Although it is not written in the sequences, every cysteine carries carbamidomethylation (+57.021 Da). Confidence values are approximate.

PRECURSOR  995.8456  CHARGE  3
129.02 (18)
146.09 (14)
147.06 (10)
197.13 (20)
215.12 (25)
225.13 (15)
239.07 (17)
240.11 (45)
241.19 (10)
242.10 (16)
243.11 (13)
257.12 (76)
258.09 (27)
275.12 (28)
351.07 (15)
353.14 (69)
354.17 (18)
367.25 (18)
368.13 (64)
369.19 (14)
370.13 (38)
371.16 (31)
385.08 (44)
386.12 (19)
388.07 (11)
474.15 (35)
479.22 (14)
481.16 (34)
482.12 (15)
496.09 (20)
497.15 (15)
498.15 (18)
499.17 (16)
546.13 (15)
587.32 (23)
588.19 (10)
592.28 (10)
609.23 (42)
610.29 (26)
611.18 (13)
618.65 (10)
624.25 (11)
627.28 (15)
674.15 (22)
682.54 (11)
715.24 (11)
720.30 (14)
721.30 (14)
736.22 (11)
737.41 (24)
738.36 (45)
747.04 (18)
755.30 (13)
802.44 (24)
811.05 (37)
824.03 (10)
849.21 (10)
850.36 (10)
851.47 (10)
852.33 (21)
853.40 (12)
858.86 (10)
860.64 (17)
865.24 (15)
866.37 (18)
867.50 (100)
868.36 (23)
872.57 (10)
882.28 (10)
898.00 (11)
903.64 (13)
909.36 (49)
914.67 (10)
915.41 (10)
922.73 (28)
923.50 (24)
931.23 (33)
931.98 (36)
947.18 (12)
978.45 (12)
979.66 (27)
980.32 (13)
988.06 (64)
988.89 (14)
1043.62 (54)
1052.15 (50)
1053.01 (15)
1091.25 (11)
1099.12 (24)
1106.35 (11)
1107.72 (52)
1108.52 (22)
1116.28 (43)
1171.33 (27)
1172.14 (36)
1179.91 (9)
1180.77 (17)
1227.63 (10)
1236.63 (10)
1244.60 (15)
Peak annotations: y22^3+ at 867.50; b2 +QQ at 257.12; b3 +Q at 385.08; b7 at 866.37; b9 +QL at 1107.72; b2-18 at 239.07; b2-17 at 240.11; b3-18 at 367.25; b3-17 at 368.13; b5-17 at 624.25; y13^2+ or b12^2+ at 747.04; y14^2+ or b13^2+ at 811.05; y11 or y21^2+ at 1236.63; b3-17 isotope at 369.19
Sequences that fit:
#1 QQQQQQPQLKEQQQHSYATLAAKM[+15.9949]K as its M+1 isotope | 0.45
#2 Q[+0.9840]QQQQQPQLKEQQQHSYATLAAKM[+15.9949]K | 0.15
#3 QQQQQQP[+15.9949]QLKEQQQHSYATLAAKMK as its M+1 isotope | 0.10
#4 QQQQ[+0.9840]QQPQLKEQQQHSYATLAAKM[+15.9949]K | 0.10
Observed mass: 2984.515 Da (M+1 peak)

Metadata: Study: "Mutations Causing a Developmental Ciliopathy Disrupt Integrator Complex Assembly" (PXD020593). Species in the dataset: Drosophila melanogaster and Homo sapiens. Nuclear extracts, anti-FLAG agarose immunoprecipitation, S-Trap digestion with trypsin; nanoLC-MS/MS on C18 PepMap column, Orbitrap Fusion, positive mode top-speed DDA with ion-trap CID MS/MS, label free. Conditions of this sample: strain: S2. Enzyme used for proteolysis: trypsin. Spectra from Orbitrap Fusion. MS2 resolution: low (0.5 m/z tolerance).